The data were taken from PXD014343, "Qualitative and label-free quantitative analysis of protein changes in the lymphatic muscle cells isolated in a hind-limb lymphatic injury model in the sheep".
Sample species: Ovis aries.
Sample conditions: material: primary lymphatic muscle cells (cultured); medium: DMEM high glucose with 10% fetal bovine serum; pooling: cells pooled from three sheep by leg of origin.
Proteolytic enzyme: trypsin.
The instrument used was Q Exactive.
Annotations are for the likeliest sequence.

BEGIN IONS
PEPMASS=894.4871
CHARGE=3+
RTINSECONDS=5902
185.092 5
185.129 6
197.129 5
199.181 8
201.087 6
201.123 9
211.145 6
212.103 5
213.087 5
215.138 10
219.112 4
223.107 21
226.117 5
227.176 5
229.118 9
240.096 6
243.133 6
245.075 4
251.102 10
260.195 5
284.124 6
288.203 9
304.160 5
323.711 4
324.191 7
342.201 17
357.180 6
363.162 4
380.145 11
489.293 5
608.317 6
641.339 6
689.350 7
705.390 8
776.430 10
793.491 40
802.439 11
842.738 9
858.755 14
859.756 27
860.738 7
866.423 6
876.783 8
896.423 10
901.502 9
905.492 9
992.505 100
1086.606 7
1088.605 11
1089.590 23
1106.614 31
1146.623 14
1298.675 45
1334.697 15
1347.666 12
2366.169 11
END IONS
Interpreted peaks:
m/z 260.195: y2
m/z 489.293: b9^2
m/z 705.390: y6
m/z 776.430: y7
m/z 793.491: b7
m/z 1088.605: b10-H2O
m/z 1089.590: y10
m/z 1106.614: b10
m/z 1146.623: y11
m/z 1334.697: y13
What it could be:
- LRPALLEPSEIQGMGALEATSWALK, 0.90
Molecular formula: C120H197N31O36S | Calculated monoisotopic mass: 2680.4258 Da | Mass error: +5.1 ppm | Share of listed intensity explained: 24% | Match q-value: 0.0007 | Measured neutral mass: 2680.439 Da | Residues whose order the peaks leave open: L1-E7, P8-S9, I11-Q12, G13-M14, A16-E18, T20-A23, L24-K25